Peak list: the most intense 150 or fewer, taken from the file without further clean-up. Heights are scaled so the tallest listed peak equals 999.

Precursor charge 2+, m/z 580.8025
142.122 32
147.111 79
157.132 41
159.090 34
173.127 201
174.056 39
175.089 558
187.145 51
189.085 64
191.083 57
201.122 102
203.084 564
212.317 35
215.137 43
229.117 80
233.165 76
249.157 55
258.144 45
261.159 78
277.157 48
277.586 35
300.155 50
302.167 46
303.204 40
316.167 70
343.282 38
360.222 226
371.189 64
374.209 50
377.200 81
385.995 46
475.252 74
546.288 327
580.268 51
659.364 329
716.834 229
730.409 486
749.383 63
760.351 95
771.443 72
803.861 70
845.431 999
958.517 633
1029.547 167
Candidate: MAVEQELVNK (99%)
Molecular formula: C49H85N13O17S | Calculated mass: 1159.5907 Da | Precursor mass error: -0.2 ppm | Cleavages seen: 6 of 9 | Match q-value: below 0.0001 | Protein's organism: Homo sapiens | Precursor neutral mass: 1159.590 Da | Order not shown by the fragments: V3-E4, Q5-L7
Annotation: 147.111: y_1; 261.159: y_2; 360.222: y_3; 730.409: y_6; 958.517: y_8; 1029.547: y_9; 203.084: b_2; 175.089: a_2; 201.122: int. VE-CO; 229.117: int. VE; 300.155: int. AVE; 371.189: int. QEL

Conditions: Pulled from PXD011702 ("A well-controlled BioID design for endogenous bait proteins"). Sample origin: Homo sapiens. HCT116 cells, doxorubicin 1 µM and biotin 50 µM for 24 h, RIPA lysis, streptavidin bead enrichment of biotinylated proteins, on-bead trypsin digestion, label-free LC-MS/MS on Q Exactive (HCD). Sample details: strain: HCT116; material: cells; treatment: doxorubicin and biotin; dose: doxorubicin 1 µM; biotin 50 µM; time: 24 h; medium: McCoy's 5A with dialyzed FBS; extract: streptavidin enrichment of biotinylated proteins. Protease used: trypsin. Instrument | Q Exactive. Fragments with a clear isotope pattern were recalculated as singly charged ions.